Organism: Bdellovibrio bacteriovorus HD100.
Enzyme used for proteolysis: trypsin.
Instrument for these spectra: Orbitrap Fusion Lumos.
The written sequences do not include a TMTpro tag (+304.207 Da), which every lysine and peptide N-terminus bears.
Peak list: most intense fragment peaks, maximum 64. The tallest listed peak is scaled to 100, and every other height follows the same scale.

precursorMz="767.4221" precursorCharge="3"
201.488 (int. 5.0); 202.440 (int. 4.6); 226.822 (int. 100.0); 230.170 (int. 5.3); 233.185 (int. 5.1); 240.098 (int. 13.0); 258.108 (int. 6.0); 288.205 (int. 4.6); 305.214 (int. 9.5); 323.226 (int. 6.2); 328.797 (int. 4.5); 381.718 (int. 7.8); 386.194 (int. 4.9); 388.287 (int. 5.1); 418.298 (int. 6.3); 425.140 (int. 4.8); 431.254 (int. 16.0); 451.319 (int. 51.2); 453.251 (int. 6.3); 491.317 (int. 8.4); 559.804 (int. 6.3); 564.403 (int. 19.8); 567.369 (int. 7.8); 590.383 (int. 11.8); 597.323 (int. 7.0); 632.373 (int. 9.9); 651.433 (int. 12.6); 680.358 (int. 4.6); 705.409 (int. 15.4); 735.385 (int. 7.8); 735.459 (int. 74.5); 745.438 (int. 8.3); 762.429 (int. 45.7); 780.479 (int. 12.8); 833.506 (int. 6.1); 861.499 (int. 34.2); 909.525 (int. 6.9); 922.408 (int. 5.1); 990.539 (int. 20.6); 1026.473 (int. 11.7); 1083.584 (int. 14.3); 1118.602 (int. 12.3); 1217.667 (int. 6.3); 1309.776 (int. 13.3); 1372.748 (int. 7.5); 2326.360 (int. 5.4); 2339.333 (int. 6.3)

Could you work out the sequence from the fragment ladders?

At charge 3+, a precursor m/z of 767.4221 gives a neutral mass of 2299.244 Da.

Reading the y ions from the C-terminus, with water plus a proton (19.018) as the start:
y1 451.319: +432.301 = K(+304.21)
y2 564.403: +113.084 = L/I
y3 651.433: +87.030 = S
y4 780.479: +129.046 = E
y5 909.525: +129.046 = E
y7 1083.584: +174.059 = maybe A + C, or S + S; order not shown
Gap from the last y ion to MH+: 1216.67 = residues left unassigned

b series read N-terminus first; origin at a proton (1.007):
b2 491.317: +490.310 = maybe S + V, after taking off the terminal +304.21; order not shown
b3 590.383: +99.066 = V
b4 705.409: +115.026 = D
b5 762.429: +57.020 = G
b6 861.499: +99.070 = V
b7 990.539: +129.040 = E
b8 1118.602: +128.063 = Q
b9 1217.667: +99.065 = V

From these steps alone: [490.310 Da]VDGVEQV[174.059 Da]EESLK. Each L may be isoleucine.

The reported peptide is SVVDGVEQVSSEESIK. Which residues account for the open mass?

Gap 490.310 -> [TMTpro]-SV (490.308)
Gap 174.059 -> SS (174.064)
Its calculated mass is 2299.240 Da, and the precursor gives 2299.244.

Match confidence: 0.99
Peak labels:
ion	m/z
y1 +K	451.319
y2 +I	564.403
y3 +S	651.433
y4 +E	780.479
y5 +E	909.525
y7 +SS	1083.584
b2 +SV	491.317
b3 +V	590.383
b4 +D	705.409
b5 +G	762.429
b6 +V	861.499
b7 +E	990.539
b8 +Q	1118.602
b9 +V	1217.667
a6	833.506
internal EQ-H2O	240.098
internal EQ	258.108
tag ion	305.214